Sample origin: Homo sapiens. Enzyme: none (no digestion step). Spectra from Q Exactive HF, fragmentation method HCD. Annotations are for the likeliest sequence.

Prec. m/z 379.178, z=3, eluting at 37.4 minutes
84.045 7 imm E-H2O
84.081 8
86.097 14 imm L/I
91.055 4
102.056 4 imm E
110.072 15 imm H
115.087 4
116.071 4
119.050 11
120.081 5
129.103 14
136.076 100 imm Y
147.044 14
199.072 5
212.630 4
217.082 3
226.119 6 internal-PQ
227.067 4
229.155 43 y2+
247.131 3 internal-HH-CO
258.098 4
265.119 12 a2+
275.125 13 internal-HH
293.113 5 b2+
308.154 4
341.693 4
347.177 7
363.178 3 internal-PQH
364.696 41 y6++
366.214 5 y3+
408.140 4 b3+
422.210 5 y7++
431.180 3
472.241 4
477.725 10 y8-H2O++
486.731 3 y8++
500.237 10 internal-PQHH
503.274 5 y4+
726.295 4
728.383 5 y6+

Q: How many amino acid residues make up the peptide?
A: Peptide length = 9 residues.

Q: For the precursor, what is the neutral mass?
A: Take the m/z, subtract 1.00728, multiply what remains by 3, and you get 1134.512 Da.

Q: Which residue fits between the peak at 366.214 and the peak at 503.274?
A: Difference 137.060, in line with histidine (H) (residue mass 137.059).

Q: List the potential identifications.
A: YEDPQHHPL (confident)

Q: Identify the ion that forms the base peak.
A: mz=136.076; ion=imm Y; description=the immonium ion of tyrosine

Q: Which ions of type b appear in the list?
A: b2 and b3.

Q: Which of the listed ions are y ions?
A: y2, y3, y4, y6, y7 and y8.